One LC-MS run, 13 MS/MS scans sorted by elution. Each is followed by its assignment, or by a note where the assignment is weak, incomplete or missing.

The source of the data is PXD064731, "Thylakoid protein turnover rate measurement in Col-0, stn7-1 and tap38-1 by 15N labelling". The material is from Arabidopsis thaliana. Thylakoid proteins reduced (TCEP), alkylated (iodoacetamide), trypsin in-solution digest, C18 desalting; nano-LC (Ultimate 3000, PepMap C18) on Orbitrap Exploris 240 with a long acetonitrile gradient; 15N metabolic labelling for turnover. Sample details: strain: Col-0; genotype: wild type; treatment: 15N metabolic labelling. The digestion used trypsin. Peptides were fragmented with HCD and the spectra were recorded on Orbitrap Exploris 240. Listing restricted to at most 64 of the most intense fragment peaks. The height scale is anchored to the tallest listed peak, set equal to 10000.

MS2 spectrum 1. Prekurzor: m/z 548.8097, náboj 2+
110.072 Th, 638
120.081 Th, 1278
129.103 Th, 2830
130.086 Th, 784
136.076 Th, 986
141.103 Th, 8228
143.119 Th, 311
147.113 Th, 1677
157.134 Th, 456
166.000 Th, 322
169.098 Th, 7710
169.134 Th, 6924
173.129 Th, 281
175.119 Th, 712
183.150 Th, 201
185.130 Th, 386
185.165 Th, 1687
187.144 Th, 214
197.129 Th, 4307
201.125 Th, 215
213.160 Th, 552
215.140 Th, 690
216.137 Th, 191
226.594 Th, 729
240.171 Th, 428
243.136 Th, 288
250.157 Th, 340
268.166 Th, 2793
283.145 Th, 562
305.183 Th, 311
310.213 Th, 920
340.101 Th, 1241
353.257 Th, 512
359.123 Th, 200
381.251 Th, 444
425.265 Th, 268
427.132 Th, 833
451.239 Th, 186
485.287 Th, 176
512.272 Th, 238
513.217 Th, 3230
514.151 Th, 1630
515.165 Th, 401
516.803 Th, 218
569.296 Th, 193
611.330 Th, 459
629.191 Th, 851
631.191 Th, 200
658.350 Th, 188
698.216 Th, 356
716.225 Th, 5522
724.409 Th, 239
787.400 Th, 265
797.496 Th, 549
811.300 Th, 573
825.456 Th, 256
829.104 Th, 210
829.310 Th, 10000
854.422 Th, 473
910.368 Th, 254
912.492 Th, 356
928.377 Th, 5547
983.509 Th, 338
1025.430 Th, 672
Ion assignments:
110.072 → immonium H
157.134 → a2
175.119 → y1
185.130 → b2
425.265 → y3
611.330 → y5
724.409 → y6
825.456 → y7
912.492 → y8
983.509 → y9
Leading candidate: LASTIAN[Deamidated]HIR 0.65

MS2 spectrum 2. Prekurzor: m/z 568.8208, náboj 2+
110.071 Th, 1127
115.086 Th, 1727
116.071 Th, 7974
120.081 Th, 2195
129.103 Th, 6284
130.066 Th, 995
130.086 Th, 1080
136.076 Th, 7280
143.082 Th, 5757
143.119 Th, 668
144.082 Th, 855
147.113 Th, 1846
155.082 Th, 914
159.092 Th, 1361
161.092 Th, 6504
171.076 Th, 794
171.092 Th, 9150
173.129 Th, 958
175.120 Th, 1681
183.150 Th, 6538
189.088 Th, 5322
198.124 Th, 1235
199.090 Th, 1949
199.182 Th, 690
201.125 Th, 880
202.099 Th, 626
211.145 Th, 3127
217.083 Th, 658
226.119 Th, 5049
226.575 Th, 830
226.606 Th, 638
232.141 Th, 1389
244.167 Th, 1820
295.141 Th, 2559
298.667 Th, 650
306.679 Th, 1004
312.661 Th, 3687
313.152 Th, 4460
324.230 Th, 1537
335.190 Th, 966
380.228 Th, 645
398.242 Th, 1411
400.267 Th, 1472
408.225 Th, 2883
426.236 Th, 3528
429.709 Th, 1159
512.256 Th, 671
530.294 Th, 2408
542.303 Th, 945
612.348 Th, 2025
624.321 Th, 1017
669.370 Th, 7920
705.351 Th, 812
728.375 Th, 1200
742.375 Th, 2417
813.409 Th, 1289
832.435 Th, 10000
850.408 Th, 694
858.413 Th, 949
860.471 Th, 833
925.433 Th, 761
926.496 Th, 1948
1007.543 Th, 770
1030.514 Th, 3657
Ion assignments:
129.103 → y1-H2O
130.086 → y1-NH3
147.113 → y1
183.150 → a2
211.145 → b2
324.230 → b3
530.294 → y5
742.375 → y7
813.409 → y8
926.496 → y9
Leading candidate: PILAPDPATNK 0.85
Bond coverage: 5 of 10

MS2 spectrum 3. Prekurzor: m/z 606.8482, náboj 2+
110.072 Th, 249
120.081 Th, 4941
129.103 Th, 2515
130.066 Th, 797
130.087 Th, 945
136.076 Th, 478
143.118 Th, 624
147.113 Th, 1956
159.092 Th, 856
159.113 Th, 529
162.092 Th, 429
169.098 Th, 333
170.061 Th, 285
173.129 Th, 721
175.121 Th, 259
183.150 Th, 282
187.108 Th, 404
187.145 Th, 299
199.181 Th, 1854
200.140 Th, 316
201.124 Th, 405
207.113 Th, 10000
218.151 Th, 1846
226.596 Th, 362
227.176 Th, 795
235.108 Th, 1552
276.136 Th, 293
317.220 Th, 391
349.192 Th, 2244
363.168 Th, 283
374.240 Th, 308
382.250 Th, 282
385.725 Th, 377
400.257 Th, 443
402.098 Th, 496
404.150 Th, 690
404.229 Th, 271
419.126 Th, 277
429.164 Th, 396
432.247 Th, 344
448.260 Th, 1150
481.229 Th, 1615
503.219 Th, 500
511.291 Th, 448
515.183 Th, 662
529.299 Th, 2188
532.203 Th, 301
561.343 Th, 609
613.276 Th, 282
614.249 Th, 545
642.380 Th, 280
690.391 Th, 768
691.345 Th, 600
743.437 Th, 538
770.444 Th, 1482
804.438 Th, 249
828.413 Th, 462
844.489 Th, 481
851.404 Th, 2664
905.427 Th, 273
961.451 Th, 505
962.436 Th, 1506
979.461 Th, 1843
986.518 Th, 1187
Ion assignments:
129.103 → y1-H2O
130.087 → y1-NH3
147.113 → y1
187.108 → y2-NH3
199.181 → a2
227.176 → b2
374.240 → y4
385.725 → y8²⁺
770.444 → y8
986.518 → y10
Leading candidate: ILSQ[Deamidated]PLADIGGK 0.40

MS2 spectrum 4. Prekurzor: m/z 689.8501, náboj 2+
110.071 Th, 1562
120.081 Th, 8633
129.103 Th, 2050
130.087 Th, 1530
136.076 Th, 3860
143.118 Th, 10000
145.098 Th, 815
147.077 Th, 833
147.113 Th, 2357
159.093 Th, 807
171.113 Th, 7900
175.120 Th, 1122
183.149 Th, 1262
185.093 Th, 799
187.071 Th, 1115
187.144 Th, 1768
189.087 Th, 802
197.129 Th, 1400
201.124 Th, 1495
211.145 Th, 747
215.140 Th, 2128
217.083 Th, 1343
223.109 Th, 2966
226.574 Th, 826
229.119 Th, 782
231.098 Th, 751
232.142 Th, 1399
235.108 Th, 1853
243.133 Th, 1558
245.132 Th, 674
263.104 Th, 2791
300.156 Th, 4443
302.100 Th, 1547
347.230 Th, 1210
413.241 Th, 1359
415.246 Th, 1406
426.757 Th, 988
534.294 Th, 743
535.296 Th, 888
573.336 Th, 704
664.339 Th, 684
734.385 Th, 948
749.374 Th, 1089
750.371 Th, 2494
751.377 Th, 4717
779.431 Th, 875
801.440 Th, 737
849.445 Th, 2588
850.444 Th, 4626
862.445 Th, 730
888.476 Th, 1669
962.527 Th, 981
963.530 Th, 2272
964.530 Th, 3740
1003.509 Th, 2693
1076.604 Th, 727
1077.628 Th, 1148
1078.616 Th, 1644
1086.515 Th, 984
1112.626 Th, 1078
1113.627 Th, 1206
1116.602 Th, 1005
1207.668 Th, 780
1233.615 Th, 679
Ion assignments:
120.081 → immonium F
129.103 → y1-H2O
130.087 → y1-NH3
147.113 → y1
201.124 → y2-NH3
235.108 → a2
263.104 → b2
573.336 → y5
801.440 → y7
888.476 → y8
1003.509 → y9
1116.602 → y10
Leading candidate: FDLDSLDQNLAK 0.50; FDIDSLDQNLAK 0.50
Mass alone cannot separate the I and L versions.

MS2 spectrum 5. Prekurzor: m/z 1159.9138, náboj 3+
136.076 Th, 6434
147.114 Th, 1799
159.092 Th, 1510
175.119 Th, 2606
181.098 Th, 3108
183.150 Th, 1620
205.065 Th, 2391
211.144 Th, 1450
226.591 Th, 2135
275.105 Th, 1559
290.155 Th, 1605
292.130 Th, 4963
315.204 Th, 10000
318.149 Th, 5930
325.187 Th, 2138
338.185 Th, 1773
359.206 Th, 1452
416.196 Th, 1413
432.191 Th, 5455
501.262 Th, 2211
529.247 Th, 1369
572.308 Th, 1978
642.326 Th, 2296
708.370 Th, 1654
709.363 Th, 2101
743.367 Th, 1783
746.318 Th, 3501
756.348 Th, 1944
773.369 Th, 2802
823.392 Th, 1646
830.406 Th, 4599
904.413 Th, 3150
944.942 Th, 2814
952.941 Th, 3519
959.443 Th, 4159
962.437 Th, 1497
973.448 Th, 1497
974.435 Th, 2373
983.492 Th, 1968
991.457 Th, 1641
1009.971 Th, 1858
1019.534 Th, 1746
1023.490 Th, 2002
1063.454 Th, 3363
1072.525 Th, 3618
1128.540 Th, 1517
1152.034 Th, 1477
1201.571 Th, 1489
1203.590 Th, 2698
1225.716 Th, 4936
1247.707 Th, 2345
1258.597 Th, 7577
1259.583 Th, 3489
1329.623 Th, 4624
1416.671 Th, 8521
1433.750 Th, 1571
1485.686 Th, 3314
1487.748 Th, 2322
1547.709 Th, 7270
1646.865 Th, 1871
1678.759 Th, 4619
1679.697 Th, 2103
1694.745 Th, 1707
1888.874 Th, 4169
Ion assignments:
136.076 → immonium Y
175.119 → y1
359.206 → y3
501.262 → y9-H2O²⁺
708.370 → y13-H2O²⁺
823.392 → b15²⁺
944.942 → b18²⁺
973.448 → b19²⁺
1019.534 → y9
1063.454 → b9
1433.750 → y13
1646.865 → y16
1888.874 → b18
Leading candidate: RSAEYM[Oxidation]THAPLGSLN[Deamidated]SVGGVATEINAVNYVSPR 0.80

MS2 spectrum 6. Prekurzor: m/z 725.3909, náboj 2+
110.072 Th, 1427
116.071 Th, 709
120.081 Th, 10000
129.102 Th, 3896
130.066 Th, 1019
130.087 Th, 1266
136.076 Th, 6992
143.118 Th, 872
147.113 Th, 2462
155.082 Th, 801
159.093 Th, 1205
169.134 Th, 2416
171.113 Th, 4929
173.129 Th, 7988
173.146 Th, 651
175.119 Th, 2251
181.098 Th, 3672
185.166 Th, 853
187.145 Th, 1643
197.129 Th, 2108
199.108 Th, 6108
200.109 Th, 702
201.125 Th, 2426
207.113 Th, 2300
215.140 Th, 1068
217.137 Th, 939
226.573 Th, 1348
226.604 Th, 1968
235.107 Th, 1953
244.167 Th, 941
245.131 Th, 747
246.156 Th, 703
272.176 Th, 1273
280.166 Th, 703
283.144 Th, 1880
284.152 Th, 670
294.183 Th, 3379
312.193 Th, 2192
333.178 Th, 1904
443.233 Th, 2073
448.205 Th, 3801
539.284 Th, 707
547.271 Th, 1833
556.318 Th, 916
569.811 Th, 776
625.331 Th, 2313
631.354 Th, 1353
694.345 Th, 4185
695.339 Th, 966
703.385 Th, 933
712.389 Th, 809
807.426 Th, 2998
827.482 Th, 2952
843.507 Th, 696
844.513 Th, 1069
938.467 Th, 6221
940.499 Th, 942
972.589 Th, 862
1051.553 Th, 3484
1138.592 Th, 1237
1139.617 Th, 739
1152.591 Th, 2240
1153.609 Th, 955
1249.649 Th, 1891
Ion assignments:
120.081 → immonium F
129.102 → y1-H2O
130.087 → y1-NH3
147.113 → y1
171.113 → internal PT-CO
173.129 → a2
181.098 → internal PT-H2O
187.145 → internal TI-CO
197.129 → internal TI-H2O
199.108 → internal PT
200.109 → internal PT isotope
201.125 → b2
215.140 → internal TI
217.137 → internal IM-CO
245.131 → internal IM
280.166 → b3-H2O
294.183 → internal IPT-H2O
312.193 → internal IPT
333.178 → y3
443.233 → internal PTIM
448.205 → y4
547.271 → y5
556.318 → internal PTIMI
625.331 → y11²⁺
694.345 → y6
703.385 → internal PTIMIF
807.426 → y7
938.467 → y8
1051.553 → y9
1152.591 → y10
1249.649 → y11
Leading candidate: SIPTIMIFVN[Deamidated]GEK 0.99
Bond coverage: 10 of 12

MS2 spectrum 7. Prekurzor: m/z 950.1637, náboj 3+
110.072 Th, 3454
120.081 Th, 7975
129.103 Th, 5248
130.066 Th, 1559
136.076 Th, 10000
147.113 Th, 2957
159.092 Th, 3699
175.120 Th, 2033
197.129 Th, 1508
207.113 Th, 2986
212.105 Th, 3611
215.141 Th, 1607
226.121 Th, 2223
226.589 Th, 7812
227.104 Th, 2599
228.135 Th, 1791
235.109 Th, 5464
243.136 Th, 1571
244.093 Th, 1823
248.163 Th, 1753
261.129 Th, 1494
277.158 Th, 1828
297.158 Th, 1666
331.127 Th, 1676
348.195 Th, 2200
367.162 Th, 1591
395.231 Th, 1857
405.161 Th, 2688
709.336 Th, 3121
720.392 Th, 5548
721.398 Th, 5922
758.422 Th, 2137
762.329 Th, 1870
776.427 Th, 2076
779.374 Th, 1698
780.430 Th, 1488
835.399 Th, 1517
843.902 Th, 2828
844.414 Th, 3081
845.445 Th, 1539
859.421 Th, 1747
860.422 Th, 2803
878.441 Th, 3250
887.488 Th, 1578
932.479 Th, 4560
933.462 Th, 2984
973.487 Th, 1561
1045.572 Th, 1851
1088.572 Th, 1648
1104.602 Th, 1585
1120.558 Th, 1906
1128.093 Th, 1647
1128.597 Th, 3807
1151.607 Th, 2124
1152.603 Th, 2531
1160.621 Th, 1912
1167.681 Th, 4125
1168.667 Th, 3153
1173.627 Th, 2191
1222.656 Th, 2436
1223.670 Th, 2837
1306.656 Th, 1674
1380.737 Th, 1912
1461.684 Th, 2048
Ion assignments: no assignments
Leading candidate: none found

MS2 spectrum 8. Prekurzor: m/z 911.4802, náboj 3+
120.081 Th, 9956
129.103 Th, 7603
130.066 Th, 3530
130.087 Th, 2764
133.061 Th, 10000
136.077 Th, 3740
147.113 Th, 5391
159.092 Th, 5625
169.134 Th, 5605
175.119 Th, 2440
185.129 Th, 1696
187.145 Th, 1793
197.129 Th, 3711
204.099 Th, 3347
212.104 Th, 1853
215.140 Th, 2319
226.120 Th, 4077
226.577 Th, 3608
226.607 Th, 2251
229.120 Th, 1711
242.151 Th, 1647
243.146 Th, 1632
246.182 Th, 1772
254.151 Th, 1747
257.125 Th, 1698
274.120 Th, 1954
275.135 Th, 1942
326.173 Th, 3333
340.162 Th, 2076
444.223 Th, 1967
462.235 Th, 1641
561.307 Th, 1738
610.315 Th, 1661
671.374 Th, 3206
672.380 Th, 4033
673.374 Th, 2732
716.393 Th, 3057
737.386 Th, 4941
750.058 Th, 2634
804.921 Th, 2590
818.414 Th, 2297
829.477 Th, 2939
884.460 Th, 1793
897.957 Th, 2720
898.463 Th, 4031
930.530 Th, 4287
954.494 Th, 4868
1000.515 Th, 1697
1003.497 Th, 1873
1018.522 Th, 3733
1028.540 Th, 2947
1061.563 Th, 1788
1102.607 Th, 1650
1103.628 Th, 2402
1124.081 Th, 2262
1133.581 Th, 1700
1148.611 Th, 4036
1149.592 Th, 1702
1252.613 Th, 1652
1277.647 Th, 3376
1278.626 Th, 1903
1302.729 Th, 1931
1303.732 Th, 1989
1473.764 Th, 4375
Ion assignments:
120.081 → immonium F
129.103 → a2
130.087 → y1-NH3
147.113 → y1
226.120 → b3-H2O
242.151 → internal AVA
246.182 → y2
326.173 → internal PVE
444.223 → b5-H2O
462.235 → b5
561.307 → b6
716.393 → y6
737.386 → y13²⁺
818.414 → b9
829.477 → y7
930.530 → y8
1000.515 → b11-H2O
1018.522 → b11
1061.563 → y9
1148.611 → y10
1277.647 → y11
1473.764 → y13
Leading candidate: GVSFAVADASILGAPVESMTLNQ[Deamidated]QVVK 0.35; GVSFAVADASILGAPVESMTLNQQ[Deamidated]VVK 0.35; GVSFAVADASILGAPVESMTLN[Deamidated]QQVVK 0.25
Too few site-determining ions to place the modification firmly.

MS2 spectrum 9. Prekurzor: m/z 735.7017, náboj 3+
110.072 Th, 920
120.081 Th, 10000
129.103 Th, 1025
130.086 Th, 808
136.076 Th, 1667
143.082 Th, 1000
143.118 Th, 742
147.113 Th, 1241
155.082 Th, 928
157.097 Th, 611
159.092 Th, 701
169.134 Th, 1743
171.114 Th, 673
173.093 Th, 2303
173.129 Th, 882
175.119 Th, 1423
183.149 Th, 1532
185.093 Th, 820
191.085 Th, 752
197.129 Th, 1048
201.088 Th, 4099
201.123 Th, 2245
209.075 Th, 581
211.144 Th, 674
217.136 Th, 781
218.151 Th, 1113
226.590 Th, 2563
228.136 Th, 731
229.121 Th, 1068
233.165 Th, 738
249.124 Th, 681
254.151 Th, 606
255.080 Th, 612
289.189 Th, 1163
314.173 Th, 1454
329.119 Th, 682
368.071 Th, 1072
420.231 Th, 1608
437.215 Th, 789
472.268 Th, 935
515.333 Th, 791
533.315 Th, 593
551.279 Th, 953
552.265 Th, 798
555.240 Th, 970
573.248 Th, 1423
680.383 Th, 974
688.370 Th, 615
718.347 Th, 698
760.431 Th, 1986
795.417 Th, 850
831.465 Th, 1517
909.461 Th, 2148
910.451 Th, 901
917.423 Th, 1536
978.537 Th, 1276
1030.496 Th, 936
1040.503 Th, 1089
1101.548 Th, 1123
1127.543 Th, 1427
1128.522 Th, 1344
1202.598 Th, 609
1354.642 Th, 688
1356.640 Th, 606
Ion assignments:
120.081 → immonium F
129.103 → y1-H2O
130.086 → y1-NH3
143.082 → internal AA
143.118 → internal IG-CO
147.113 → y1
171.114 → internal IG
173.093 → a2
201.088 → b2
201.123 → y2-NH3
218.151 → y2
228.136 → internal IGG
249.124 → internal FT
289.189 → y3
314.173 → b3
420.231 → y4
533.315 → y5
680.383 → y6
718.347 → b7-H2O
795.417 → y7
909.461 → y8
1040.503 → y9
1127.543 → y10
1354.642 → y13
Leading candidate: AELFTSSIGGLSMNDFIMAAK isolated at M+2 0.99
Bond coverage: 13 of 20

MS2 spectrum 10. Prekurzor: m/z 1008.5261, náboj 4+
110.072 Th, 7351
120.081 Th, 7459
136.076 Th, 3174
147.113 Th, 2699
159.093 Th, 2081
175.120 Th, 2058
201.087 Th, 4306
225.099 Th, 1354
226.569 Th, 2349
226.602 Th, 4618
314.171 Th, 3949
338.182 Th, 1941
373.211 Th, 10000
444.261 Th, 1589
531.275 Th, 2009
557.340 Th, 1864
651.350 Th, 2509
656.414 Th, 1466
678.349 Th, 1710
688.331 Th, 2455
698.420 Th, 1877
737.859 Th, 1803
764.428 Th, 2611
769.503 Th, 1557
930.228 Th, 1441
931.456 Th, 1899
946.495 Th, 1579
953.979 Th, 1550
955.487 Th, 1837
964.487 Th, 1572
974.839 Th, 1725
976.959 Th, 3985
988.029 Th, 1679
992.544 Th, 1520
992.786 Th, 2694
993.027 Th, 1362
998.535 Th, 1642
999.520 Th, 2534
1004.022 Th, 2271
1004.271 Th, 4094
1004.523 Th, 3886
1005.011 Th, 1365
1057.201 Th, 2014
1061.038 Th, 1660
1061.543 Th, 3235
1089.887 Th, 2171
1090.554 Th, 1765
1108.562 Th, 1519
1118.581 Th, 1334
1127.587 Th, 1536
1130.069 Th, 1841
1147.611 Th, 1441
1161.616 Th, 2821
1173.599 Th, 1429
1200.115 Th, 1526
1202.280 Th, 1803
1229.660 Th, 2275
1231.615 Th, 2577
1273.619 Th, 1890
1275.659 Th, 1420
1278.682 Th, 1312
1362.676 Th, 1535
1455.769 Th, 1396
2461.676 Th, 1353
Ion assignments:
110.072 → immonium H
120.081 → immonium F
136.076 → immonium Y
147.113 → y1
159.093 → immonium W
201.087 → b2
225.099 → internal SH
314.171 → b3
338.182 → internal ISH
373.211 → y3
531.275 → y5
651.350 → b6
678.349 → y6
737.859 → y13²⁺
764.428 → b7
946.495 → b17-H2O²⁺
953.979 → y17²⁺
955.487 → b17²⁺
974.839 → b26³⁺
1004.022 → precursor-NH3⁴⁺
1004.271 → precursor-NH3⁴⁺ isotope
1004.523 → precursor-NH3⁴⁺ 2nd isotope
1061.038 → y19²⁺
1061.543 → y19²⁺ isotope
1090.554 → b10-H2O
1108.562 → b10
1147.611 → b21²⁺
1231.615 → y22²⁺
1278.682 → b23²⁺
1455.769 → b13
Leading candidate: EAIISHLSWASLFLGFHTLGLYVHNDVM[Oxidation]LAFGTPEK isolated at M+1 0.90
Bond coverage: 16 of 35

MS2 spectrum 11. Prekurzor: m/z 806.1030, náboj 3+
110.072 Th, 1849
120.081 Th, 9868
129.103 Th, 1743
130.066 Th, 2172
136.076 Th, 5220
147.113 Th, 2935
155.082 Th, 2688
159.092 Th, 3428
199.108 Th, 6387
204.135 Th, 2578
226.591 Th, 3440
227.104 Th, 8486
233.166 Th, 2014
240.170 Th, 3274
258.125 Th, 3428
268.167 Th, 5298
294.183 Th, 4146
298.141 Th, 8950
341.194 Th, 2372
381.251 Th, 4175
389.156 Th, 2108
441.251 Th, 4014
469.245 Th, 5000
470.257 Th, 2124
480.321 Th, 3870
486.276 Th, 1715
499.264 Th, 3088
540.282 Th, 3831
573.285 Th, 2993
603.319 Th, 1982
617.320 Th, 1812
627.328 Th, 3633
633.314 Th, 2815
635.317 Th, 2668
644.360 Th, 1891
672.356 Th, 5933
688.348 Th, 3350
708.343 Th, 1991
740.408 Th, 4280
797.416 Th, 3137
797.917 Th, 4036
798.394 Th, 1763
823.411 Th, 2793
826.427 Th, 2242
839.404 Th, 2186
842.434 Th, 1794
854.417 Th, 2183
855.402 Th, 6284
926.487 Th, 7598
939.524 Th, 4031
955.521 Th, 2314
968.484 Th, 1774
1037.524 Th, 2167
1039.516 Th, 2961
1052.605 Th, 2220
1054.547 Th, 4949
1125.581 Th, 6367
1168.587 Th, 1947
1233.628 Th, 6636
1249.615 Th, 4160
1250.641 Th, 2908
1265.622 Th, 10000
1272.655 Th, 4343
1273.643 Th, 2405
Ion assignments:
129.103 → y1-H2O
136.076 → immonium Y
147.113 → y1
159.092 → immonium W
258.125 → b2
268.167 → internal AVP
298.141 → internal PEA
381.251 → internal LAVP
480.321 → internal PGILV
573.285 → b5
633.314 → y11²⁺
635.317 → y5
644.360 → a6
672.356 → b6
826.427 → b8
855.402 → y7
939.524 → b9
968.484 → y8
1039.516 → y9
1052.605 → b10
1265.622 → y11
Leading candidate: WAMLAVPGILVPEALGYGNW[Dioxidation]VK 0.85
Bond coverage: 12 of 21

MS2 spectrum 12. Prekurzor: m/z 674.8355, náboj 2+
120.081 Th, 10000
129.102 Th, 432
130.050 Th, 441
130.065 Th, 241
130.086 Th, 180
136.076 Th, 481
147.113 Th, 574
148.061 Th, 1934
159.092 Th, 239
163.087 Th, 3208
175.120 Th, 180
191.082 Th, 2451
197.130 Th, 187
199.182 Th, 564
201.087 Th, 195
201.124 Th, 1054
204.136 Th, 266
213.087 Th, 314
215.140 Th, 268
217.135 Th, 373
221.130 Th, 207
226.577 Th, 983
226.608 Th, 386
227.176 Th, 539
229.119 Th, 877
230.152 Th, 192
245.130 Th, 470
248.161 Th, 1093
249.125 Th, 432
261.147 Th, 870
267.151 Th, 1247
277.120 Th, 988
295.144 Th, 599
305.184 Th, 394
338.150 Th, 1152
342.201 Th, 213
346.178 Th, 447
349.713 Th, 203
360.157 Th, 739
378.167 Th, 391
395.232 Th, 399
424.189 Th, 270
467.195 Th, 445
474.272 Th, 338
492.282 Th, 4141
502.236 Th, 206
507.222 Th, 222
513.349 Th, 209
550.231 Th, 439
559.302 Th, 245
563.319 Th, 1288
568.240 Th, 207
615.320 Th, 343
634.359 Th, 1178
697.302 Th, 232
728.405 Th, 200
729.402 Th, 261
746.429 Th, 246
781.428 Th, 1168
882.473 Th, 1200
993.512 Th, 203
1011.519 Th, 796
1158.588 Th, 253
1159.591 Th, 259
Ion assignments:
120.081 → immonium F
129.102 → y1-H2O
130.086 → y1-NH3
147.113 → y1
163.087 → a1
191.082 → b1
217.135 → internal PF-CO
221.130 → internal TF-CO
230.152 → y2-H2O
245.130 → internal PF
248.161 → y2
249.125 → internal TF
277.120 → internal FE
338.150 → b2
346.178 → internal PFT
360.157 → internal FET-H2O
378.167 → internal FET
395.232 → y3
467.195 → b3
474.272 → y4-H2O
492.282 → y4
550.231 → b4-H2O
563.319 → y5
568.240 → b4
634.359 → y6
697.302 → b5-H2O
781.428 → y7
882.473 → y8
993.512 → y9-H2O
1011.519 → y9
1158.588 → y10
1159.591 → y10 isotope
Leading candidate: [Carbamyl]-FFETFAAPFTK 0.90
Bond coverage: 10 of 10

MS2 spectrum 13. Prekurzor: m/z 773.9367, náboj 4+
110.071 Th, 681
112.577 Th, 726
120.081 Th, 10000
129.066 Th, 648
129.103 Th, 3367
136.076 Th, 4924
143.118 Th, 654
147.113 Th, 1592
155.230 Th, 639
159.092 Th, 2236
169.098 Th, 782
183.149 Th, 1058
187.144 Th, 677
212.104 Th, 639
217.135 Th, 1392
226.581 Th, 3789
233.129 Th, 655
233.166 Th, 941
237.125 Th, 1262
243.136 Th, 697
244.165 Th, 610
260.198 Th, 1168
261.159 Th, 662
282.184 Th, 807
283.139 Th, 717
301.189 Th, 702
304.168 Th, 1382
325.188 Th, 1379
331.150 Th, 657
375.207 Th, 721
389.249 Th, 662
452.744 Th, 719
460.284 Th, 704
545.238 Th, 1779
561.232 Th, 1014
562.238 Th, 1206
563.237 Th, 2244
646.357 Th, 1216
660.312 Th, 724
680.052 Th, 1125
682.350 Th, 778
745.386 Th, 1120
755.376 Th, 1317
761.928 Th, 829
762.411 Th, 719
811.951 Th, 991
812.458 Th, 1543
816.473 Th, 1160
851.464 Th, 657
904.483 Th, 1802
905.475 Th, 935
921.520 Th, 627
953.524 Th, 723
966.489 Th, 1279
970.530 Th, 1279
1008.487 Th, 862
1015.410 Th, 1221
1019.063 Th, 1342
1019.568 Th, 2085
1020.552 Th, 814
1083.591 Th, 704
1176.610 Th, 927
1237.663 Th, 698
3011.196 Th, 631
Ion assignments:
110.071 → immonium H
120.081 → immonium F
129.103 → a2
147.113 → y1
282.184 → internal PAI
283.139 → internal NPA
301.189 → y3-H2O
304.168 → b3
325.188 → internal INP
646.357 → y6
682.350 → b7-NH3
811.951 → y16²⁺
812.458 → b8
816.473 → y8
953.524 → y9
970.530 → y19²⁺
1019.063 → y20²⁺
1019.568 → y20²⁺ isotope
1083.591 → y21²⁺
Leading candidate: GVFINPAIIEPFGLTLIEAAAHGLPMVATK isolated at M+2 0.90
Bond coverage: 10 of 29